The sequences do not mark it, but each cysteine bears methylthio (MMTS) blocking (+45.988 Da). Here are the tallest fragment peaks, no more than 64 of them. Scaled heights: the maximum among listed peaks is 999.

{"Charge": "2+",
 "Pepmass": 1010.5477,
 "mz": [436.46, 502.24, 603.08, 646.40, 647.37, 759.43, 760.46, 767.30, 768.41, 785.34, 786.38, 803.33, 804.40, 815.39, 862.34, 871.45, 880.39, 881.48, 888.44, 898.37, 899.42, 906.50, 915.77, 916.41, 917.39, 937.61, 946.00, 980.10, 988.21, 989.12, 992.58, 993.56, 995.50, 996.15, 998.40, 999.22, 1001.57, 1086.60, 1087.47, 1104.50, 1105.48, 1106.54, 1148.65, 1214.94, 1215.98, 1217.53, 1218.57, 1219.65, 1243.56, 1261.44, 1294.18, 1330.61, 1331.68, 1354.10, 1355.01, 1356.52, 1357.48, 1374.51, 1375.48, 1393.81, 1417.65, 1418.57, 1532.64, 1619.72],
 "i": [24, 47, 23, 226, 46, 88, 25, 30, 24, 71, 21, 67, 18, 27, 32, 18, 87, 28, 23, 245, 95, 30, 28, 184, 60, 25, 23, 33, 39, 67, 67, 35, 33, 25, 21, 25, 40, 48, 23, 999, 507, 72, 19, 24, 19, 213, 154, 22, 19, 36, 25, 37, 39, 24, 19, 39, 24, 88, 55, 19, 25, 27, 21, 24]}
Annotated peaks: 646.40 -> y5; 759.43 -> y6; 906.50 -> y7; 1104.50 -> y9; 1217.53 -> y10; 1330.61 -> y11; 1417.65 -> y12; 1619.72 -> y14; 603.08 -> b6; 803.33 -> b8; 916.41 -> b9; 1261.44 -> b12; 1374.51 -> b13; 785.34 -> b8-H2O; 898.37 -> b9-H2O; 995.50 -> b10-H2O; 1243.56 -> b12-H2O; 1356.52 -> b13-H2O; 1001.57 -> p-H2O 2+; 647.37 -> y5 isotope; 760.46 -> y6 isotope; 786.38 -> b8-H2O isotope; 804.40 -> b8 isotope; 899.42 -> b9-H2O isotope; 917.39 -> b9 isotope; 1105.48 -> y9 isotope; 1218.57 -> y10 isotope; 1357.48 -> b13-H2O isotope; 1375.48 -> b13 isotope; 1418.57 -> y12 isotope
Best hit: TPTTSDSLLPTFLPIFNR
Confidence: 90%
Molecular formula: C93H146N22O28 | Monoisotopic mass: 2019.0677 Da | Mass error: +6.5 ppm | Explained intensity: 76% | Bond coverage: 8 of 17

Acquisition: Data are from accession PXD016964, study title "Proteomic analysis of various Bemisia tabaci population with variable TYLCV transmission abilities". organism=Bemisia tabaci. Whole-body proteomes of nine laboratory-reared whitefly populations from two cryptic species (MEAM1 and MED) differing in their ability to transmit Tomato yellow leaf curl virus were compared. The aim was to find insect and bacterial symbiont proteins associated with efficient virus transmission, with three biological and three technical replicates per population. Conditions of this sample: material: whole adult insects; medium: cotton seedlings. The enzyme used for digestion was trypsin. Spectra from LTQ Orbitrap Velos. Fragment masses are of low resolution, good to about 0.5 m/z.